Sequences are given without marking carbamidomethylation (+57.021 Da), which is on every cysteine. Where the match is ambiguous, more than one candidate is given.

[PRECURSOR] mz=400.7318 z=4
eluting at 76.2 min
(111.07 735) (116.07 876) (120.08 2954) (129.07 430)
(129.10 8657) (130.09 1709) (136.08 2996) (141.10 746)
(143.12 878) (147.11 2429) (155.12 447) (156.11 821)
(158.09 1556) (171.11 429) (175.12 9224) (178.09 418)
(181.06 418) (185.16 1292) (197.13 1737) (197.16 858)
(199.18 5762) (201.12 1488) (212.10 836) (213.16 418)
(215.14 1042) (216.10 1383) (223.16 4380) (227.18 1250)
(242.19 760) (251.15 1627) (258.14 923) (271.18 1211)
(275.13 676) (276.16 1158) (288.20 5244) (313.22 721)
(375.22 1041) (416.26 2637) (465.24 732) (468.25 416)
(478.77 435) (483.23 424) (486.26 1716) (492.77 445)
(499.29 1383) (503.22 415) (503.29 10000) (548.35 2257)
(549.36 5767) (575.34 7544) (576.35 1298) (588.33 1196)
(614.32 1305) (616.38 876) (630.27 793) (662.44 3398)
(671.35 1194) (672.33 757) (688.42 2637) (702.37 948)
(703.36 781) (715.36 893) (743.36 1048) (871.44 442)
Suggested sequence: KLAGEKDELLSQIR (prob. 99%)
Modifications: none; Molecular formula: C69H122N20O23; Monoisotopic mass: 1598.8992 Da; Mass error: -0.7 ppm; Intensity explained: 31%; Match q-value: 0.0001; From protein: Leucine-rich repeat flightless-interacting protein 2 (Lrrfip2, Q91WK0); Neutral mass: 1598.898 Da
Fragment matches:
m/z 175.12: y1
m/z 288.20: y2
m/z 416.26: y3
m/z 503.29: y4
m/z 616.38: y5
m/z 242.19: b2
m/z 313.22: b3
m/z 499.29: b5
m/z 871.44: b8
m/z 492.77: b9^2+
m/z 158.09: y1-NH3
m/z 271.18: y2-NH3
m/z 486.26: y4-NH3
m/z 671.35: y12-NH3^2+

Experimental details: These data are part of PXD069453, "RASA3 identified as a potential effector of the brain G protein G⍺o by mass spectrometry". The sample was obtained from Mus musculus. Conditions of this sample: material: whole brain lysate immunoprecipitate; treatment: control IgG IP; extract: gel plug in-gel tryptic digest. The protein sample was treated with trypsin for digestion. Instrument: Q Exactive Plus (fragmentation by HCD).